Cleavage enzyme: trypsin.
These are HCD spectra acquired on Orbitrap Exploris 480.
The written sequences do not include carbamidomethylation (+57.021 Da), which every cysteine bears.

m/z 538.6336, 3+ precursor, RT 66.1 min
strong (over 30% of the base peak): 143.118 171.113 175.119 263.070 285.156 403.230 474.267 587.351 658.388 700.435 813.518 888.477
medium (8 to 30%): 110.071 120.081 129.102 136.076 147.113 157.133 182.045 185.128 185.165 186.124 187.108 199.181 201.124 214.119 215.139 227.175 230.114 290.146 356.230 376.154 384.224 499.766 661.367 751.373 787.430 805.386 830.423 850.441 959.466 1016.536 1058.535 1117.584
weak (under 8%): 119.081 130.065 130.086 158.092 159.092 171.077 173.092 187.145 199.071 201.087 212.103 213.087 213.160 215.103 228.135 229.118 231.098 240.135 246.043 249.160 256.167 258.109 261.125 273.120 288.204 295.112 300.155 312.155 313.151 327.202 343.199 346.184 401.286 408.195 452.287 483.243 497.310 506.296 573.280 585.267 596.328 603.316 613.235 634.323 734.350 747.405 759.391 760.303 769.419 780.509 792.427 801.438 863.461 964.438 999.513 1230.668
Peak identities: 175.119 is y1 +R, 290.146 is y2 +D, 403.230 is y3 +I, 474.267 is y4 +A, 587.351 is y5 +L, 658.388 is y6 +A, 787.430 is y7 +E, 888.477 is y8 +T, 1016.536 is y9 +Q, 1117.584 is y10 +T, 1230.668 is y11 +L, 171.113 is b2 +GI, 285.156 is b3 +N, 384.224 is b4 +V, 497.310 is b5 +L, 158.092 is y1-NH3, 273.120 is y2-NH3, 769.419 is y7-H2O, 999.513 is y9-NH3, 499.766 is y9-H2O²⁺, 143.118 is a2, 356.230 is a4, 157.133 is internal-AL-CO, 173.092 is internal-EA-CO, 185.128 is internal-AL, 185.165 is internal-VL-CO, 186.124 is internal-NV-CO, 187.145 is internal-LT-CO, 201.087 is internal-EA, 201.124 is internal-ID-CO, 212.103 is internal-TQ-H2O, 213.087 is internal-TE-H2O, 213.160 is internal-VL, 214.119 is internal-NV, 215.139 is internal-LT, 228.135 is internal-IN, 229.118 is internal-ID, 230.114 is internal-TQ, 231.098 is internal-TE, 256.167 is internal-ALA, 300.155 is internal-AID, 327.202 is internal-INV, 343.199 is internal-LTQ
First choice: GINVLTQTEALAIDR - confident, 99%
Mods: none; Calculated monoisotopic mass: 1612.8784 Da; Explained intensity: 57%; Bond coverage: 13 of 14; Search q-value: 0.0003; Precursor neutral mass: 1612.879 Da; Order taken from the database: G1-I2